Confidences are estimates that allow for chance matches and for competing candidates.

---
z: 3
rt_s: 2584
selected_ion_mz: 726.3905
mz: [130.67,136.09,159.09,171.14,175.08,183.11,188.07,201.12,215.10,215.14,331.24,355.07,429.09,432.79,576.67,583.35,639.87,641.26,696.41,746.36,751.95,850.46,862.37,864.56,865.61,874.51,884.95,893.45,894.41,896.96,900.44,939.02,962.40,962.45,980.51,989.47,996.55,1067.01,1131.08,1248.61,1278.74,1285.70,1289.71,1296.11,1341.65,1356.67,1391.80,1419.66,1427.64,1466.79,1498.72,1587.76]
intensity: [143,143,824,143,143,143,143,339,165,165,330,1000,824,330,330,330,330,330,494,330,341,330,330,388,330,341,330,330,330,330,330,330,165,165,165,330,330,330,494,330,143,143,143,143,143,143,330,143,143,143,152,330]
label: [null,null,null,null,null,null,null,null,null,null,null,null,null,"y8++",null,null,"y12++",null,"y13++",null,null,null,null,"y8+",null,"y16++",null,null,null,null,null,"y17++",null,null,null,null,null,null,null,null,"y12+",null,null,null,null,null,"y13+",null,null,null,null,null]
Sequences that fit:
1. WNENLELDDAIHVALLALK (0.90)
Formula: C99H157N25O30; Monoisotopic mass: 2176.1528 Da; Explained intensity: 17%; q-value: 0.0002; Observed mass: 2176.150 Da; Residues the ladder does not order: W1-N2, N4-E6, D8-I11, H12-K19

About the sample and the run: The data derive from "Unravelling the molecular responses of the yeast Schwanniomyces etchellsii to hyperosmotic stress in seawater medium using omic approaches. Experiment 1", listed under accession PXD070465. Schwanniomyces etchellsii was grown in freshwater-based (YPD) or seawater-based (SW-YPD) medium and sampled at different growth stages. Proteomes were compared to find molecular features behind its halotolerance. Sample details: organism: Schwanniomyces etchellsii; strain: CECT 11406; material: yeast cells. Digested with trypsin. Instrument for these spectra: TripleTOF 6600+.